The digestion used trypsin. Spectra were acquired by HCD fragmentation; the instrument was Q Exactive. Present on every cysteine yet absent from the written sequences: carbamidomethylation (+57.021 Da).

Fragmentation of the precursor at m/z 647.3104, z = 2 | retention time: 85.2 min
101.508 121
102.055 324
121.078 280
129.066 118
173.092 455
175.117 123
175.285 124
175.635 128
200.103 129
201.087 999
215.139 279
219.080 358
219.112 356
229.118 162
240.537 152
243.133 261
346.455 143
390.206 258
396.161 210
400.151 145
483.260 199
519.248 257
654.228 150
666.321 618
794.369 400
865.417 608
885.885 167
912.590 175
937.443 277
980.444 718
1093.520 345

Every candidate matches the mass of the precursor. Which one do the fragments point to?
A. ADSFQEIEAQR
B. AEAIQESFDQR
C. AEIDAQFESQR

Which one? C, AEIDAQFESQR.

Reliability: firm, 99%
Marked peaks: b2 (201.087) | y8 (980.444) | y5 (666.321) | y7 (865.417) | a2 (173.092) | y6 (794.369) | y9 (1093.520) | imm E (102.055) | internal EI-CO (215.139) | internal EI (243.133) | y3 (390.206) | y4 (519.248) | internal ID (229.118) | internal AQ (200.103) | y1 (175.117)